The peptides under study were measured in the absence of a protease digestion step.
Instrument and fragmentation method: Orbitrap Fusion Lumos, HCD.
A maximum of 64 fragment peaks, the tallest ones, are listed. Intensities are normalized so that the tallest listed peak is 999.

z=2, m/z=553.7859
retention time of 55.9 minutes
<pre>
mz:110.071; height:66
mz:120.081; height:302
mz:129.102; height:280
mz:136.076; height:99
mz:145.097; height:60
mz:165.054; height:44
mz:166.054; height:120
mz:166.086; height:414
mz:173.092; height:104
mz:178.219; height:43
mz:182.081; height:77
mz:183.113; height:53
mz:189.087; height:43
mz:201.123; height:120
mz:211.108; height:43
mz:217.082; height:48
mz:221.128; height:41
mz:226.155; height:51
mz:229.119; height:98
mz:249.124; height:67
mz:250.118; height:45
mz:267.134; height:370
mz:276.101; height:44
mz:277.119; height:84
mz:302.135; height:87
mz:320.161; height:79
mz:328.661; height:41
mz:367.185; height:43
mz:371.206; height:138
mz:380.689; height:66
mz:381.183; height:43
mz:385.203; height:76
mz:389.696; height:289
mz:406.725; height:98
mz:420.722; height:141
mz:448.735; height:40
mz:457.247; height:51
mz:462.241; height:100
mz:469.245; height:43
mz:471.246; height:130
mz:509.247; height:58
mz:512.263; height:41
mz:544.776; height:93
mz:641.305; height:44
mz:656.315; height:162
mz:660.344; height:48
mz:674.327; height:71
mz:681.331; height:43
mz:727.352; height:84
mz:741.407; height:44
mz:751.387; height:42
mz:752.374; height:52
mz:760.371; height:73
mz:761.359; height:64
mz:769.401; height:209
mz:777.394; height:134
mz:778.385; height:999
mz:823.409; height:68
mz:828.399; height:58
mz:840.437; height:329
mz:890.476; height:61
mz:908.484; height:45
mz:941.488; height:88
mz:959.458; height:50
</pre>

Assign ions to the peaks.
166.086 y1 +F, 267.134 y2 +T, 509.247 b4, 656.315 b5 +F, 328.661 b5++, 769.401 b6 +I, 385.203 b6++, 840.437 b7 +A, 420.722 b7++, 941.488 b8 +T, 471.246 b8++, 249.124 y2-H2O, 320.161 y3-H2O, 751.387 b6-H2O, 752.374 b6-NH3, 823.409 b7-NH3, 462.241 b8-H2O++, 741.407 a6, 544.776 p-H2O++, 145.097 int. AT-CO, 173.092 int. AT, 277.119 int. EF, 110.071 H immonium, 120.081 F immonium

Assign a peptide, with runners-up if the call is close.
KNHEFIATF
Assignment confidence: very high, 99%

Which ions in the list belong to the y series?
y1 and y2.